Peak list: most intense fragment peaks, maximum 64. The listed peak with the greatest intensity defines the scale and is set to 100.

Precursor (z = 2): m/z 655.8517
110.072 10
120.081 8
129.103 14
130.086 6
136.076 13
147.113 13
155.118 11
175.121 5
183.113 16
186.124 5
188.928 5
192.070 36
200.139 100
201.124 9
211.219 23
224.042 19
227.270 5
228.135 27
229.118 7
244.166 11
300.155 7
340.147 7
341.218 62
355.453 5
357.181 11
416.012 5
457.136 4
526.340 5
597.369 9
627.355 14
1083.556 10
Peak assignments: y1 at 147.113, y2 at 244.166, y3 at 341.218, y5 at 526.340, y6 at 597.369, y10 at 1083.556, b2 at 228.135, b3 at 357.181, y1-H2O at 129.103, y1-NH3 at 130.086, b3-NH3 at 340.147, a2 at 200.139, int. GK at 186.124, int. DL-CO at 201.124, int. DL at 229.118, int. DLA at 300.155
Plausible peptides: {"NIEEDLAGKPPK": 0.99}
Mods: none
Formula: C57H95N15O20
Precursor error: +0.8 ppm
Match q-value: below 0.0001
Protein: Uncharacterized HTH-type transcriptional regulator YerO (yerO, O31500)
Residues: 68-79
Species: Bacillus subtilis
Order not shown by the fragments: N1-I2, E4-L6, G8-K9

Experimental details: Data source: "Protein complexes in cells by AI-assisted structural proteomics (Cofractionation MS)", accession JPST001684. organism=Bacillus subtilis subsp. subtilis str. 168. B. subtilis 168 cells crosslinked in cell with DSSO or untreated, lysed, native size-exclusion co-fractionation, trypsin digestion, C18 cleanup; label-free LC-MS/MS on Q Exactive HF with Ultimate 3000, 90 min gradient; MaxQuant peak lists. Proteins were cut into peptides with trypsin.